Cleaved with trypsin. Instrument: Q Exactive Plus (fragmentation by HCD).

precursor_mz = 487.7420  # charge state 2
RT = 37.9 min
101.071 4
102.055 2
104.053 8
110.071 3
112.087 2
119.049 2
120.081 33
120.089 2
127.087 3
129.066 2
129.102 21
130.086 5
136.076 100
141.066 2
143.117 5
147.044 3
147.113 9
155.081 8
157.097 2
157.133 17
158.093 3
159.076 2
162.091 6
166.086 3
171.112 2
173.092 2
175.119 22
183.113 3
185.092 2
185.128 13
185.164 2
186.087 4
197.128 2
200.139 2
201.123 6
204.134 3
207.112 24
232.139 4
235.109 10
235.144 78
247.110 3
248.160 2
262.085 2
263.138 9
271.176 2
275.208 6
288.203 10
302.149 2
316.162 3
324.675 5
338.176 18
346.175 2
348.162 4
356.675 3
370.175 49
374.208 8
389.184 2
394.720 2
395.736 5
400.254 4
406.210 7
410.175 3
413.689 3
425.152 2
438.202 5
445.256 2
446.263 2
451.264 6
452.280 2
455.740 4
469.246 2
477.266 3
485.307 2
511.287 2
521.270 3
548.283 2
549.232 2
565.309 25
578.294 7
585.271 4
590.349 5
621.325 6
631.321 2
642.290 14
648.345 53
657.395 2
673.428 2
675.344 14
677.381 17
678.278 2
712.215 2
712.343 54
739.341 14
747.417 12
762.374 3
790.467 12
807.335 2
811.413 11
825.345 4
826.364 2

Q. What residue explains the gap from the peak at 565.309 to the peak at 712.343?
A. gap=147.034; residue=methionine (M) with oxidation; residue mass=147.035

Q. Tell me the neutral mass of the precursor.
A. First m/z − 1.00728, then × 2: 973.469 Da.

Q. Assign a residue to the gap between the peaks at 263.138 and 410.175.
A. Observed 147.037, residue mass 147.035, matched to methionine (M) with oxidation.

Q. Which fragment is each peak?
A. {"175.119": "y1", "288.203": "y2", "451.264": "y3", "565.309": "y4", "712.343": "y5", "356.675": "y5(2+)", "811.413": "y6", "406.210": "y6(2+)", "263.138": "b2", "410.175": "b3", "158.093": "y1-NH3", "271.176": "y2-NH3", "548.283": "y4-NH3", "648.345": "y5-CH4SO", "324.675": "y5-CH4SO(2+)", "348.162": "y5-NH3(2+)", "747.417": "y6-CH4SO", "374.208": "y6-CH4SO(2+)", "346.175": "b3-CH4SO", "235.144": "a2", "455.740": "precursor-CH4SO(2+)", "104.053": "M immonium", "112.087": "R-NH3 immonium", "136.076": "Y immonium"}

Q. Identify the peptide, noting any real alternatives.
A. YVM[+15.9949]NYIR (0.99)

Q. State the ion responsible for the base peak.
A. That peak, m/z 136.076, is Y immonium: the immonium ion of tyrosine.

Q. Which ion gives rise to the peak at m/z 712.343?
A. The ion at m/z 712.343 is y5, corresponding to the last 5 residues (MNYIR), charge 1+.

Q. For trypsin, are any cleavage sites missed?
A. The peptide contains none.